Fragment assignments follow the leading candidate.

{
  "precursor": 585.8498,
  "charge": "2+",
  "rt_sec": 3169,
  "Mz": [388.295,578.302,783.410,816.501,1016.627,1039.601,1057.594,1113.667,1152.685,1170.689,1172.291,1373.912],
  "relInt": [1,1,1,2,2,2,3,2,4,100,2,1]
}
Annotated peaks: 388.295 y3 +KKL, 816.501 y6 +EWL, 1016.627 y8 +SL, 1113.667 y9 +P, 783.410 b7, 1039.601 b9 +KK, 1170.689 parent
Assignment: GPSLEWLKKL (fairly high, 90%)
PTMs: none
Elemental formula: C56H91N13O14
Calculated monoisotopic mass: 1169.6808 Da
Explained intensity: 91%
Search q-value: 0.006
Protein match: NADH dehydrogenase [ubiquinone] 1 alpha subcomplex subunit 3 (NDUFA3, O95167)
Taxon: Homo sapiens
Precursor neutral mass: 1169.685 Da
Order taken from the database: S3-L4, E5-L7

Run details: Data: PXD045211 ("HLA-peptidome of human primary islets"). Sample: Homo sapiens. Recorded for this sample: material: pancreatic islets; clinical group: non-diabetic donor; treatment: none (untreated); extract: HLA class I-bound peptides (W6/32 immunoprecipitation). No digest: the peptides were measured without adding a protease. Acquisition was done on timsTOF SCP.